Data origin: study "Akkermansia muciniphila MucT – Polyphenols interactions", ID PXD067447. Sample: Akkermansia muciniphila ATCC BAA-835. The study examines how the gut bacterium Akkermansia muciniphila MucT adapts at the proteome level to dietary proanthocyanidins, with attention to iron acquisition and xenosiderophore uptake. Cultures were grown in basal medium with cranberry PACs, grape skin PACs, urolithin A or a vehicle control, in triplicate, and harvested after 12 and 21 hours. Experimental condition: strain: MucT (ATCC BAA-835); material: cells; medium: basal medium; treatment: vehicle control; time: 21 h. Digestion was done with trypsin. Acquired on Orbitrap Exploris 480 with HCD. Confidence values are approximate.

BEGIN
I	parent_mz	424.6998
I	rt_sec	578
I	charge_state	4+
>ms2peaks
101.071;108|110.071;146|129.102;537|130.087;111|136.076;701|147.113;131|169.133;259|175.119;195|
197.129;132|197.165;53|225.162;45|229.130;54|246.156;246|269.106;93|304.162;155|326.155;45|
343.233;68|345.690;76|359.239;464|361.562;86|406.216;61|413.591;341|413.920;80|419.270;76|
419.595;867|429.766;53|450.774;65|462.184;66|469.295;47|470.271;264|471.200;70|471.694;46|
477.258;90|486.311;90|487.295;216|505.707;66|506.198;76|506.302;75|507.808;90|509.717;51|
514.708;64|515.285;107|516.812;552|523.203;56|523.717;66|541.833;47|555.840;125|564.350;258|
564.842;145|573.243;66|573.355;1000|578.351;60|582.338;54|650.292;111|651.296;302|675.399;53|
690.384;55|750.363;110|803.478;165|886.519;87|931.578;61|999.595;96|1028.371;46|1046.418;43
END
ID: MHEKDSGSSSYQIAR [very likely, 90%]
Modified residues: none | Elemental formula: C69H110N22O26S | Calculated monoisotopic mass: 1694.7682 Da | Mass error: +1.1 ppm | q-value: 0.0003 | Source protein: Small ribosomal subunit protein uS15 (rpsO, B2UNB0) | Residues: 12-26 | Order not shown by the fragments: M1-H2, E3-S10
Fragment annotation: 101.071 imm Q | 110.071 imm H | 136.076 imm Y | 175.119 y1+ | 229.130 y2-NH3+ | 246.156 y2+ | 269.106 b2+ | 359.239 y3+ | 470.271 y4-NH3+ | 487.295 y4+ | 514.708 b10-H2O++ | 523.717 b10++ | 1046.418 b10+